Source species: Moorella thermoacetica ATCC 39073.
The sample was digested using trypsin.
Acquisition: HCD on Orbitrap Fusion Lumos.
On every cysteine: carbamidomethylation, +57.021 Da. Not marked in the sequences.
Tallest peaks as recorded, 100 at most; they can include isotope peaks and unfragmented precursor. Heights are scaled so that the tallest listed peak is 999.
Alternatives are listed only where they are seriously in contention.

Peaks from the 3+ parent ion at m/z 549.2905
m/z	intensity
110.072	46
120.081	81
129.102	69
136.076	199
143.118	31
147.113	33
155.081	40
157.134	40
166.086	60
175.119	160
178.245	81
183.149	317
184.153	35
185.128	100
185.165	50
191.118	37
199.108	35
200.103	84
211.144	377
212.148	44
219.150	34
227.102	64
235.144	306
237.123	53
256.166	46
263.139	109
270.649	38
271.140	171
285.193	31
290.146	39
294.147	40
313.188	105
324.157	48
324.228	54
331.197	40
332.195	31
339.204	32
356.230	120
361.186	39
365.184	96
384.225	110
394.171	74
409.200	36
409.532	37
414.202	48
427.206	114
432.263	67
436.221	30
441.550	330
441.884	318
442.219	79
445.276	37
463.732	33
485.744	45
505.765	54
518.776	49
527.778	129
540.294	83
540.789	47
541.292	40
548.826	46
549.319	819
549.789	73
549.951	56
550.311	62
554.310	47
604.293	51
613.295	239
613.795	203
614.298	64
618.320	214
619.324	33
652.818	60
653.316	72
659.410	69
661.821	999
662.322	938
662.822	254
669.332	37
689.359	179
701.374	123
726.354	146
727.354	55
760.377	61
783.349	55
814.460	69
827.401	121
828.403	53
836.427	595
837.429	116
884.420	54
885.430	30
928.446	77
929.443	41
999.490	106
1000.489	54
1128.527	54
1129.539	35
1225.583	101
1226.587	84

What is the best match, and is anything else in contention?
LPIPPEATTGEIHDR, 99%

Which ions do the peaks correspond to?
110.072: imm H | 175.119: y1 | 183.149: a2 | 184.153: a2 iso1 | 211.144: b2 | 212.148: b2 iso1 | 270.649: y4(2+) | 290.146: y2 | 324.157: int(PPE) | 324.228: b3 | 414.202: y7(2+) | 427.206: y3 | 441.550: y12(3+) | 441.884: y12(3+) iso1 | 442.219: y12(3+) iso2 | 540.294: y4 | 604.293: y11-18(2+) | 613.295: y11(2+) | 613.795: y11(2+) iso1 | 614.298: y11(2+) iso2 | 652.818: y12-18(2+) | 653.316: y12-18(2+) iso1 | 661.821: y12(2+) | 662.322: y12(2+) iso1 | 662.822: y12(2+) iso2 | 669.332: y5 | 726.354: y6 | 727.354: y6 iso1 | 827.401: y7 | 828.403: y7 iso1 | 928.446: y8 | 929.443: y8 iso1 | 999.490: y9 | 1000.489: y9 iso1 | 1128.527: y10 | 1129.539: y10 iso1 | 1225.583: y11 | 1226.587: y11 iso1